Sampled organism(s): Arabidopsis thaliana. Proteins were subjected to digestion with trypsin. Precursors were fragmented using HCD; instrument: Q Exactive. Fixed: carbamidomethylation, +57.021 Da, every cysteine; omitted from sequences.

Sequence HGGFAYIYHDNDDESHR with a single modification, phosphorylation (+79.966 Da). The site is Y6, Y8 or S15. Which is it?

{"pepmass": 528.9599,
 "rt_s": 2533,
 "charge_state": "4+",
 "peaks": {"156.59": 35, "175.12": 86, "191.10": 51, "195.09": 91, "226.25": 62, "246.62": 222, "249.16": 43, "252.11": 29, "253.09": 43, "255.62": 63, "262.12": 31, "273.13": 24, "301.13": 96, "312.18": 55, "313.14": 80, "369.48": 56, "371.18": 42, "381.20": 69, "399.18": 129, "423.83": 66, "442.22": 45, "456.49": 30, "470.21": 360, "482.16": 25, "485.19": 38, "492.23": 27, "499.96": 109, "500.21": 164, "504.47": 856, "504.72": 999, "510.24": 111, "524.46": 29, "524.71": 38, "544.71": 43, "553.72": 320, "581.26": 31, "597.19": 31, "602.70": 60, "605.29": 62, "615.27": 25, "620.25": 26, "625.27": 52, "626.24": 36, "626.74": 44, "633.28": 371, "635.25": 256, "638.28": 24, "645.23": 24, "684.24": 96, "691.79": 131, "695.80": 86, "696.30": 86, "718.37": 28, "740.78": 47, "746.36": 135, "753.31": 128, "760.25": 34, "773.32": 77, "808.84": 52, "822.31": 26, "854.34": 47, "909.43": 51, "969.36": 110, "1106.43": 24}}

HGGFAYIYHDNDDES(+79.97)HR, with S15 as the site. Fits S15, not Y8: y9(2+) at 602.70, b12(2+) at 695.80 and b13(2+) at 753.31. Fits S15, not Y6: b6 at 633.28, b7 at 746.36 and b13(2+) at 753.31.

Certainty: confident
Fragment matches: 175.12 (y1), 312.18 (y2), 156.59 (y2(2+)), 602.70 (y9(2+)), 684.24 (y10(2+)), 456.49 (y10(3+)), 740.78 (y11(2+)), 822.31 (y12(2+)), 195.09 (b2), 252.11 (b3), 399.18 (b4), 470.21 (b5), 633.28 (b6), 746.36 (b7), 909.43 (b8), 581.26 (b10(2+)), 638.28 (b11(2+)), 695.80 (b12(2+)), 753.31 (b13(2+)), 381.20 (y3-98), 191.10 (y3-98(2+)), 510.24 (y4-98), 255.62 (y4-98(2+)), 625.27 (y5-98), 313.14 (y5-98(2+)), 854.34 (y7-98), 969.36 (y8-98), 485.19 (y8-98(2+)), 1106.43 (y9-98), 553.72 (y9-98(2+)), 635.25 (y10-98(2+)), 691.79 (y11-98(2+)), 773.32 (y12-98(2+)), 615.27 (b6-18), 371.18 (a4), 442.22 (a5), 605.29 (a6), 718.37 (a7), 504.47 (prec-98(4+)), 524.46 (prec-18(4+)), 524.71 (prec-17(4+)), 253.09 (internal HD), 262.12 (internal GGF), 273.13 (internal YH-28), 301.13 (internal YH), 482.16 (internal HDND), 504.72 (prec-98(4+) iso1), 696.30 (b12(2+) iso1)